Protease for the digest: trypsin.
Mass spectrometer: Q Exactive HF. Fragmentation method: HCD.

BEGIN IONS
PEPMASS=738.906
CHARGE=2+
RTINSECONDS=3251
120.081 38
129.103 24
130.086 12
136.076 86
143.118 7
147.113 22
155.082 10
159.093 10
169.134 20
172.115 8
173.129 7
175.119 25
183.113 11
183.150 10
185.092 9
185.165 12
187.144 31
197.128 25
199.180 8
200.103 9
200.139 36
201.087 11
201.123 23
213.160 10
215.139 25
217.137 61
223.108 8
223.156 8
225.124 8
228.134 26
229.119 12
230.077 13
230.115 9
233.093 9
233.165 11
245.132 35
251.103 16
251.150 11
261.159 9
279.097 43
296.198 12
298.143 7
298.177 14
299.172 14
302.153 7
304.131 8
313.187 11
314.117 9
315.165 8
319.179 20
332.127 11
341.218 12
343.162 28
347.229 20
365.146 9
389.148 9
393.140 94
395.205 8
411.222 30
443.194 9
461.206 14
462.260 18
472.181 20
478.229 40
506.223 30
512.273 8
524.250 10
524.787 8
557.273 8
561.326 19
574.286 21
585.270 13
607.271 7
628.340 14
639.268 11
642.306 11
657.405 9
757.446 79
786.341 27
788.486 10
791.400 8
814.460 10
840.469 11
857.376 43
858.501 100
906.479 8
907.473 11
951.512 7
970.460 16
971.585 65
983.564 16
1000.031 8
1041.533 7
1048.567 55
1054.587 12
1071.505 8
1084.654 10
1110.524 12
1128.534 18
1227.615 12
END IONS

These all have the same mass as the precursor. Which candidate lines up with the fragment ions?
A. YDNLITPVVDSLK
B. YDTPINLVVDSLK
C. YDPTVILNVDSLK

(A)

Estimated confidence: 99%
Assigned peaks: y8 (858.501) | b3 (393.140) | immonium Y (136.076) | y7 (757.446) | y9 (971.585) | b2 (279.097) | a4 (478.229) | int PVVD (411.222) | b4 (506.223) | int DNL (343.162) | y1-H2O (129.103) | y1 (147.113) | y3 (347.229) | y5 (561.326) | y4 (462.260) | a2 (251.103) | int TPV (298.177) | int PVV (296.198) | int NLI (341.218) | y1-NH3 (130.086) | y8-H2O (840.469) | y10 (1084.654) | a3 (365.146)